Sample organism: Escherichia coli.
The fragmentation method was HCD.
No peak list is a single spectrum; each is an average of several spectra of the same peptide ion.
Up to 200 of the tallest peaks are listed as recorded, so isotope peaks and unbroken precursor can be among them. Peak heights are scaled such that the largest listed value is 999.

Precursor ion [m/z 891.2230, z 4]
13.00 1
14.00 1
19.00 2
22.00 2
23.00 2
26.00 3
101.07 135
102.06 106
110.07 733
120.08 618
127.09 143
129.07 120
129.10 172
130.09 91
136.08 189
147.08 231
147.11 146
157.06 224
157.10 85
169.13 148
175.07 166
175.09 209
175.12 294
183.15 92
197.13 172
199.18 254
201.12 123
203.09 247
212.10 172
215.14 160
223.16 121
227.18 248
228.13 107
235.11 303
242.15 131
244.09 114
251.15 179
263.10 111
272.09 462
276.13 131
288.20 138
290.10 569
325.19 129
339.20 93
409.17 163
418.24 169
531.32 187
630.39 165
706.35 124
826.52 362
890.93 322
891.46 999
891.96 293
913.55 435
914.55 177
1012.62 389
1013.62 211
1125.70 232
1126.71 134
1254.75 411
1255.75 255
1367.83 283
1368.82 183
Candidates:
#1 SSDFQTDGGLVHLALAFNPSHLEIVSPVVIGSVR - high, 90%
PTMs: none | Intensity explained: 64% | Bond coverage: 12 of 33 | Stretches of unproven order: F4-H21, P27-V28, G31-V33
Labelled peaks: 110.07: H immonium | 120.08: F immonium | 290.10: b3 | 272.09: b3-H2O | 913.55: y9 | 1254.75: y12 | 1012.62: y10 | 826.52: y8 | 235.11: DF-CO internal | 175.12: y1 | 1367.83: y13 | 1255.75: y12 iso1 | 1125.70: y11 | 147.08: a2 | 157.06: b2-H2O | 1013.62: y10 iso1 | 531.32: y5 | 1368.82: y13 iso1 | 251.15: HL internal | 914.55: y9 iso1 | 197.13: PV internal | 212.10: NP internal | 418.24: y4 | 175.07: b2 | 630.39: y6 | 169.13: PV-CO internal | 101.07: Q immonium | 1126.71: y11 iso1 | 276.13: FQ internal | 223.16: HL-CO internal | 263.10: DF internal | 228.13: GGL internal | 102.06: E immonium